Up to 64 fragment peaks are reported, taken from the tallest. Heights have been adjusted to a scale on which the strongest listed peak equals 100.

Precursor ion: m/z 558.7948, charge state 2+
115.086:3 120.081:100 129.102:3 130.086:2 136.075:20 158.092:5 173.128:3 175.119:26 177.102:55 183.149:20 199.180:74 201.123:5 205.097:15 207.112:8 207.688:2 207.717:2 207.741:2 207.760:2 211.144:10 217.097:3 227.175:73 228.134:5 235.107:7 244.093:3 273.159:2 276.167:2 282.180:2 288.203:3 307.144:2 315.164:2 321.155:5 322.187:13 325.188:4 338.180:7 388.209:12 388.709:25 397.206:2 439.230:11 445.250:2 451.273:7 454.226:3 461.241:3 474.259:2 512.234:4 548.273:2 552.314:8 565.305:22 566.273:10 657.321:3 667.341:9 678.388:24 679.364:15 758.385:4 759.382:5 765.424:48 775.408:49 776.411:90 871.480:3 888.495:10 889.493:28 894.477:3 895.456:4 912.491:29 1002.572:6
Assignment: GFFSLNLYR
Estimated probability: 99%
Modified residues: none
Monoisotopic mass: 1115.5764 Da
Bond coverage: 6 of 8
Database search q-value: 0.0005
Neutral mass: 1115.575 Da
Interpreted peaks: 120.081 is imm F | 136.075 is imm Y | 158.092 is y1-NH3+ | 175.119 is y1+ | 177.102 is a2+ | 205.097 is b2+ | 315.164 is SLN internal | 321.155 is y2-NH3+ | 338.180 is y2+ | 548.273 is y4-NH3+ | 565.305 is y4+ | 678.388 is y5+ | 765.424 is y6+ | 894.477 is y7-H2O+ | 895.456 is y7-NH3+ | 912.491 is y7+

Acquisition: Cleavage enzyme: trypsin. MS2 spectra: HCD, acquired on Q Exactive.